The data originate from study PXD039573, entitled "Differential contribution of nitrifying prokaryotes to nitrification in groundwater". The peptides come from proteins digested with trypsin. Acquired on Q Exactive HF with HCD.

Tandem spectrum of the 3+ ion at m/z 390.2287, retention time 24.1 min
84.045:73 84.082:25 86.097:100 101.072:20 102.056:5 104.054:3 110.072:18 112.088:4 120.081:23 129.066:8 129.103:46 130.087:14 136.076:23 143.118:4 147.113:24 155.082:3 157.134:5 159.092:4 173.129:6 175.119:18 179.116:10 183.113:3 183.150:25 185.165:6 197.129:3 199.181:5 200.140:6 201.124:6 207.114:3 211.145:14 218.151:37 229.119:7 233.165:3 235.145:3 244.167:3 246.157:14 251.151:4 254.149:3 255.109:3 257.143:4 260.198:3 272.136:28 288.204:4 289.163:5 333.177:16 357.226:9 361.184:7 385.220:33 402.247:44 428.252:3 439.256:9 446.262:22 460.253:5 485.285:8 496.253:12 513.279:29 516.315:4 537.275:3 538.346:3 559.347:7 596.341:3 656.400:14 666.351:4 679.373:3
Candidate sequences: {"RDIQPILDAK": "50%", "RDLQPIIDAK": "50%"}
Mass alone cannot separate the I and L versions.
Measured neutral mass: 1167.664 Da
Labelled peaks (top candidate): immonium L/I 86.097, immonium Q-NH3 84.045, y1-H2O 129.103, y2 218.151, b3 385.220, b4 513.279, b2 272.136, immonium K-NH3 84.082, internal PI-CO 183.150, y1 147.113, y4 446.262, immonium Q 101.072, y3 333.177, y6 656.400, internal PI 211.145, y1-NH3 130.087, b4-NH3 496.253, internal PILD 439.256, a3 357.226, a4 485.285, y5 559.347, internal DI 229.119, y2-H2O 200.140, y2-NH3 201.124, immonium R-NH3 112.088, b4²⁺ 257.143, b2-NH3 255.109, y4-H2O 428.252